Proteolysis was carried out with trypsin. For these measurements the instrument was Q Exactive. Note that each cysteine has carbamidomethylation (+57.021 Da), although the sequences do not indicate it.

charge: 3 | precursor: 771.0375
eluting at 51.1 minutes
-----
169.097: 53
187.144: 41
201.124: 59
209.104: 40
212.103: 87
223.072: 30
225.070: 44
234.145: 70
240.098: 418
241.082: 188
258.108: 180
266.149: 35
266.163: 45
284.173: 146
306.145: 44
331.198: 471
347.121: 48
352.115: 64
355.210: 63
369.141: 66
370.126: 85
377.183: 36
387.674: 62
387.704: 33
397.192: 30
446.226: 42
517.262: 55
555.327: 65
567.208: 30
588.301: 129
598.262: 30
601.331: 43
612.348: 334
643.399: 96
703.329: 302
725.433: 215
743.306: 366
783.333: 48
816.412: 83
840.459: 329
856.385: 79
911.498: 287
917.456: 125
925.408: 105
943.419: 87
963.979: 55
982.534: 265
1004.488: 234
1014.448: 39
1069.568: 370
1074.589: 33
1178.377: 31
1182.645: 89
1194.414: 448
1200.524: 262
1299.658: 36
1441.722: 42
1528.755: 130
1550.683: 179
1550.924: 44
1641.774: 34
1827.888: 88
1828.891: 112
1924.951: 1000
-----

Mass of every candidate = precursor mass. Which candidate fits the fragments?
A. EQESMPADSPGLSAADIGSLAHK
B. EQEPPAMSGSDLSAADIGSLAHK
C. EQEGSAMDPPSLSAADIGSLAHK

Result: B, EQEPPAMSGSDLSAADIGSLAHK.

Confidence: 0.99
Identified fragments: [(284.17, "y2"), (355.21, "y3"), (555.33, "y5"), (612.35, "y6"), (725.43, "y7"), (840.46, "y8"), (911.50, "y9"), (982.53, "y10"), (1069.57, "y11"), (1182.65, "y12"), (1441.72, "y15"), (1528.76, "y16"), (1827.89, "y19"), (1924.95, "y20"), (258.11, "b2"), (783.33, "b7"), (266.16, "y2-18"), (240.10, "b2-18"), (241.08, "b2-17"), (369.14, "b3-18"), (370.13, "b3-17"), (169.10, "internal PA"), (201.12, "internal LS"), (209.10, "internal AH"), (266.15, "internal PPA"), (347.12, "internal SGSD"), (397.19, "internal PPAM"), (1828.89, "y19 isotope")]